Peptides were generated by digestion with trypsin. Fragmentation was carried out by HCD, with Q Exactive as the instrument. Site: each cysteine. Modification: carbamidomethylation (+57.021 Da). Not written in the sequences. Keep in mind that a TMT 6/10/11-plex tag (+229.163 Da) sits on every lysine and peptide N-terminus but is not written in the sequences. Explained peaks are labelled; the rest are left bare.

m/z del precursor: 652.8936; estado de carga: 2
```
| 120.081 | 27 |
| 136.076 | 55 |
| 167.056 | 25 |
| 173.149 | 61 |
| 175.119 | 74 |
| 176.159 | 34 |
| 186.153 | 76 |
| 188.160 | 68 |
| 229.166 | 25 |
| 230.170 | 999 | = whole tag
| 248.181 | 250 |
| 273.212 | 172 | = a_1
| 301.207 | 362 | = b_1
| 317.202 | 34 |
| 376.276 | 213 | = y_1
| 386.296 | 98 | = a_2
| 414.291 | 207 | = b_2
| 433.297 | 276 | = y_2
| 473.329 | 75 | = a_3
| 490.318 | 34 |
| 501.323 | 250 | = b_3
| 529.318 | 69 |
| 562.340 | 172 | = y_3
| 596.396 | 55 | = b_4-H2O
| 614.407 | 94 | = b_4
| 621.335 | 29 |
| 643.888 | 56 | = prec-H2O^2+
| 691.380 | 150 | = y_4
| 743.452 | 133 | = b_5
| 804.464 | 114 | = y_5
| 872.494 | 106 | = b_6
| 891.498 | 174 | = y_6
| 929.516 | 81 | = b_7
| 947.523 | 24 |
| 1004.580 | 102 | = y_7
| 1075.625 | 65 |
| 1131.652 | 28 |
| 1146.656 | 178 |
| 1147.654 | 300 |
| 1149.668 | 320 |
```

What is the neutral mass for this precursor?
Subtract 1.00728 from the m/z and multiply the result by 2: 1303.773 Da.

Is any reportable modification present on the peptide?
No reportable modification.

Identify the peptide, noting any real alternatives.
  ALSIEEGK [secure]

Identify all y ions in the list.
y1, y2, y3, y4, y5, y6 and y7.